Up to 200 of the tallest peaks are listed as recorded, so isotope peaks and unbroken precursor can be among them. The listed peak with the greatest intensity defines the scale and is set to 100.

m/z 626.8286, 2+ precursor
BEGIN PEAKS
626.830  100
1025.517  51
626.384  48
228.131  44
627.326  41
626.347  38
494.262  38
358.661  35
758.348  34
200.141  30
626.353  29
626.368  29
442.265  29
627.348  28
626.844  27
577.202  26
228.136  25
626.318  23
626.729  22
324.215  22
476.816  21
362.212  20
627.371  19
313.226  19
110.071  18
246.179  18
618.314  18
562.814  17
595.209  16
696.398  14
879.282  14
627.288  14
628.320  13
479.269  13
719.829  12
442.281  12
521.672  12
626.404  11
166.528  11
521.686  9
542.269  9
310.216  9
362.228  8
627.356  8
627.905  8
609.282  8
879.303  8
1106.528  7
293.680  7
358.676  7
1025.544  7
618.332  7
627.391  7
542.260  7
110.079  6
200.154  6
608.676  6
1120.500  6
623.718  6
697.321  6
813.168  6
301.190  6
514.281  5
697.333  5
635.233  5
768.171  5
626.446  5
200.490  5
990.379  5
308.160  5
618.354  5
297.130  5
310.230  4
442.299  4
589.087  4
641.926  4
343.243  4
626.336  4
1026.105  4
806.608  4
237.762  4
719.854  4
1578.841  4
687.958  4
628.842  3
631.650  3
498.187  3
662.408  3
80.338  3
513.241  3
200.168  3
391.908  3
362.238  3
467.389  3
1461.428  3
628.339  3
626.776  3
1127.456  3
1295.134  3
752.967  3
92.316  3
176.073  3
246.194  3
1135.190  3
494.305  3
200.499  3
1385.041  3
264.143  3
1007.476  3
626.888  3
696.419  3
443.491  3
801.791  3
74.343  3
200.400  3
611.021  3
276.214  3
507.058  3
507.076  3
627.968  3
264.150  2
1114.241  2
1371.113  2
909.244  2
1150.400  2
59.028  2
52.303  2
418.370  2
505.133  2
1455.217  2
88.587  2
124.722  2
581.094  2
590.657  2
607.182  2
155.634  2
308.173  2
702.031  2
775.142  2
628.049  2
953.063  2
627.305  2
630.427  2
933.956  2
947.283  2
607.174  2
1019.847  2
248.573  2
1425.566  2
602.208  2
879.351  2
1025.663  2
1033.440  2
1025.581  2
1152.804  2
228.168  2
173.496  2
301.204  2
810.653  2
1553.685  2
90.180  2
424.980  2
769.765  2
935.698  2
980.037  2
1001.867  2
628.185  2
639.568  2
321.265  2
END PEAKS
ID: none found
Measured neutral mass: 1251.643 Da

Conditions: Source species: Homo sapiens. Sample details: run type: pooled QC; method: iterative MS/MS, 4 µl injection, HSA/immunoglobulin depleted. Cleavage enzyme: trypsin. Fragment ions were generated by CID.